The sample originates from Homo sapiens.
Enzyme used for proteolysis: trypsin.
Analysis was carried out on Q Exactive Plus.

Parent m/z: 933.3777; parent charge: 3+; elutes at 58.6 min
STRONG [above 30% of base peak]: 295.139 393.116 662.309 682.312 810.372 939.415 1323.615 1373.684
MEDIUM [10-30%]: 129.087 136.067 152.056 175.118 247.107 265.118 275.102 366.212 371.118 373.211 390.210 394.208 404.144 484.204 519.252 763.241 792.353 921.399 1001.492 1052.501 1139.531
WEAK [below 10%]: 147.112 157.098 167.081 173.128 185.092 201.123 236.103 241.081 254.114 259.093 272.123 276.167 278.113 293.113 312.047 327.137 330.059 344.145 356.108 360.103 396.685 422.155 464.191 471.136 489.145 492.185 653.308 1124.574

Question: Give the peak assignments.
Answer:
157.098,int. PS-CO
167.081,int. PS-H2O
173.128,int. SI-CO
175.118,y1
185.092,int. PS
201.123,int. SI
241.081,int. EE-H2O
254.114,int. PSS-H2O
259.093,int. EE
265.118,a2
272.123,int. PSS
275.102,b2-H2O
276.167,y2
293.113,b2
344.145,int. DDI
360.103,int. EDD
390.210,y3
396.685,y6-H2O++
404.144,b3-H2O
422.155,b3
489.145,int. EEDD
519.252,y4
653.308,y11-H2O++
662.309,y11++
682.312,y5
763.241,b6-H2O
810.372,y6
921.399,y7-H2O
939.415,y7
1052.501,y8
1139.531,y9
1323.615,y11

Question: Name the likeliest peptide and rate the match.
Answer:
  EYEEDDILAS(ph)DDPSSIEQYENTR (98%)

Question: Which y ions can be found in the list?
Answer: y1, y2, y3, y4, y5, y6, y7, y8, y9 and y11.

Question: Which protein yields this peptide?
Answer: Trimethylguanosine synthase (TGS1, Q96RS0), residues 145 to 167.

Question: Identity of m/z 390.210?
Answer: m/z 390.210 corresponds to y3, i.e. the last 3 residues (NTR), charge 1+.